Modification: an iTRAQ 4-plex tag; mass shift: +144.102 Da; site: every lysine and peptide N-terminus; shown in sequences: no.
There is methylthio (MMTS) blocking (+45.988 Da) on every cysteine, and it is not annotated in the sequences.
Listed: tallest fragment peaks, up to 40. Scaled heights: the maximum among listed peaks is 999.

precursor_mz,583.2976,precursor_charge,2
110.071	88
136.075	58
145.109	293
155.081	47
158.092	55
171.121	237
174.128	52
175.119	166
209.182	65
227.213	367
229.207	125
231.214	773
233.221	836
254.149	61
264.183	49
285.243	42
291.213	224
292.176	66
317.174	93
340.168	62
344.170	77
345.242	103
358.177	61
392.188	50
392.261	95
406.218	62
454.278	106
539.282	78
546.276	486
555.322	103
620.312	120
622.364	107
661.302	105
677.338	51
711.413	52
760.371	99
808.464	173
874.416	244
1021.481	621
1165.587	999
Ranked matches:
* FNVDGQWR, confident, 99%
Molecular formula: C50[13C]3H76N15[15N]O14
Calculated mass: 1164.5798 Da
Matched intensity: 38%
Bonds covered: 6 of 7
Precursor neutral mass: 1164.581 Da
Stretches of unproven order: Q6-W7
Peak assignments: 145.109 tag ion, 158.092 y1-NH3, 175.119 y1, 264.183 a1, 292.176 b1, 344.170 y2-NH3, 406.218 b2, 546.276 y4, 620.312 b4, 661.302 y5, 677.338 b5, 760.371 y6, 874.416 y7, 1165.587 p

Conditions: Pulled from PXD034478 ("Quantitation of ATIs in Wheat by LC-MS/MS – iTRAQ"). Organisms in this study: Triticum aestivum and Triticum turgidum subsp. durum. Experimental condition: material: wholemeal flour (grain); extract: total extractable protein (50% 1-propanol, Tris-HCl, DTT), tryptic peptides; itraq mix: control cultivar (114, 116) and ATI-silenced line (115, 117). Peptides were produced with trypsin as the protease. Instrument of acquisition: Q Exactive HF.